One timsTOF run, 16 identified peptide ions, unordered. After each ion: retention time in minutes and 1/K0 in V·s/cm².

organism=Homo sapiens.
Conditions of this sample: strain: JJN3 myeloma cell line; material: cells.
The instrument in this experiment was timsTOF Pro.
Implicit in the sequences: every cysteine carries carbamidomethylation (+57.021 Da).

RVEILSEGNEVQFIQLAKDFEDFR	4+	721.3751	108.1	0.956
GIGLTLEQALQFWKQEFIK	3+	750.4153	115.5	0.976
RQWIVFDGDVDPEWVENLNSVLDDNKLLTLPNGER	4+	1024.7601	113.1	0.951
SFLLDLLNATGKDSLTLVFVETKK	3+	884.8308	113.7	1.114
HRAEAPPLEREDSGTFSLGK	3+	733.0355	52.1	0.889
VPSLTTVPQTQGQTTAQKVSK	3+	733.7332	53.8	0.959
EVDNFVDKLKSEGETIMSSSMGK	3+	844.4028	100.1	0.972
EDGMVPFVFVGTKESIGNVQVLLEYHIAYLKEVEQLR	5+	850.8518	114.4	1.065
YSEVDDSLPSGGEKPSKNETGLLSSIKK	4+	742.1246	65.1	0.922
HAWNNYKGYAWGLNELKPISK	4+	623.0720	80.1	0.889
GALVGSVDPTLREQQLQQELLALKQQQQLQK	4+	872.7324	94.7	1.014
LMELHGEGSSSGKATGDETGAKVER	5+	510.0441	128.4	0.876
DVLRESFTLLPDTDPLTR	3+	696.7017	101.0	0.857
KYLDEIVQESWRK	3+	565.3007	69.6	0.823
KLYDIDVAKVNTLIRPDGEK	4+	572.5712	78.7	0.867
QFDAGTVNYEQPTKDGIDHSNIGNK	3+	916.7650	60.9	0.984